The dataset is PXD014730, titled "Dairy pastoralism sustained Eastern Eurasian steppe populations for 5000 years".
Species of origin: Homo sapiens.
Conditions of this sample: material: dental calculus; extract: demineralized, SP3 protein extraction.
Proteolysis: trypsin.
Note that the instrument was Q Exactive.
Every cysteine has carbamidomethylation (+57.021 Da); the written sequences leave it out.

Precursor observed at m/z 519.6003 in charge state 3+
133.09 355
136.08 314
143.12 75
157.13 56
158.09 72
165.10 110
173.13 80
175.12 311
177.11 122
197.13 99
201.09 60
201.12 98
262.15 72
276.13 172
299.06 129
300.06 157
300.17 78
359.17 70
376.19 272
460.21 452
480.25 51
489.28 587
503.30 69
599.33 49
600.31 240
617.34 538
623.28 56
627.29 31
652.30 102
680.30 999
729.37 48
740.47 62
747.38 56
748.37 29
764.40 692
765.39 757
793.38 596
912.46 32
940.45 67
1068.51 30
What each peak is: 175.12 -> y1 +R | 262.15 -> y2 +S | 376.19 -> y3 +N | 489.28 -> y4 +I | 617.34 -> y5 +Q | 764.40 -> y6 +F | 460.21 -> b4 | 623.28 -> b5 +Y | 680.30 -> b6 +G | 793.38 -> b7 +I | 940.45 -> b8 +F | 1068.51 -> b9 +Q | 158.09 -> y1-NH3 | 359.17 -> y3-NH3 | 599.33 -> y5-H2O | 600.31 -> y5-NH3 | 300.17 -> y5-H2O++ | 747.38 -> y6-NH3 | 652.30 -> a6 | 765.39 -> a7 | 912.46 -> a8 | 276.13 -> int FQ | 136.08 -> immonium Y
Candidates, best first:
1) RSTDYGIFQINSR, high
Modifications: none; Theoretical neutral mass: 1555.7743 Da; Precursor mass error: +3.1 ppm; Explained intensity: 80%; Source protein: Lysozyme C (LYZ, P61626); Residues: 68-80; Neutral mass: 1555.779 Da; Termini: one end was not made by the enzyme; Order not shown by the fragments: R1-D4